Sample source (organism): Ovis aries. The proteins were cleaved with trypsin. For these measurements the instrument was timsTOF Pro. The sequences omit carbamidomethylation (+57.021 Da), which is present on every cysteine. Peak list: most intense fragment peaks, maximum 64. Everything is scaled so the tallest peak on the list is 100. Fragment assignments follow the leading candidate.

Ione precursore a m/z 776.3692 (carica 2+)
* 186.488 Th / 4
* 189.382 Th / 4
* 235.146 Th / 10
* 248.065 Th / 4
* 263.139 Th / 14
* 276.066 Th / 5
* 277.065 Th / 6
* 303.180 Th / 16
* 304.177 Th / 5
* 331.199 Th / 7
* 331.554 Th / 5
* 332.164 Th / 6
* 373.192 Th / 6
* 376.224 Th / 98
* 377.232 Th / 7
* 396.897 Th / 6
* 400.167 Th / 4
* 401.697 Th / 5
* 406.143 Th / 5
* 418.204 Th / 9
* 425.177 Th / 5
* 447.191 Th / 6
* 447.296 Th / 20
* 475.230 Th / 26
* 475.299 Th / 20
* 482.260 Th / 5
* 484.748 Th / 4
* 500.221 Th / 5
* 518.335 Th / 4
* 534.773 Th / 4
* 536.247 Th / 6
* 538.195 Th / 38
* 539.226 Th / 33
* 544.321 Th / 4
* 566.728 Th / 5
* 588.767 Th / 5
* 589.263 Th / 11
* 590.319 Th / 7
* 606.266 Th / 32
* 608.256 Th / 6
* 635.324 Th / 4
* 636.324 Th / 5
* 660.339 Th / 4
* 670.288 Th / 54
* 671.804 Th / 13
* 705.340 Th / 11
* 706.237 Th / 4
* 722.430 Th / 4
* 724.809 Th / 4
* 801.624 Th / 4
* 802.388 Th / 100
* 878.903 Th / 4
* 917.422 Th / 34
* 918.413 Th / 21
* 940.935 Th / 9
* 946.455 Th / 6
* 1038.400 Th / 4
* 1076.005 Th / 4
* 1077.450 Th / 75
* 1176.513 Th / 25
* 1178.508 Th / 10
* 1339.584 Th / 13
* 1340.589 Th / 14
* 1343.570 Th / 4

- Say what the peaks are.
  y2 +QR at 303.180, y3 +D at 418.204, y4 +G at 475.230, y5 +M at 606.266, y6 +V at 705.340, y7 +P at 802.388, y7^2 at 401.697, y8 +D at 917.422, y9 +C at 1077.450, y9^2 at 539.226, y10 +V at 1176.513, y10^2 at 588.767, y11 +Y at 1339.584, y11^2 at 670.288, b3 +LVY at 376.224, b4 +V at 475.299, b5 +C at 635.324, b8 +DPV at 946.455, a4 at 447.296, internal VY-CO at 235.146, internal VY at 263.139, internal CD at 276.066, internal PVMGD at 500.221, internal YVCD at 538.195, y11 isotope at 1340.589

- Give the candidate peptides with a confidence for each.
  LVYVCDPVMGDQR, probability 0.99

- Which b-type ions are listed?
  b3, b4, b5 and b8.

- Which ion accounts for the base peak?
  The peak at m/z 802.388 is the ion y7, which here means the last 7 residues (PVMGDQR), charge 1+.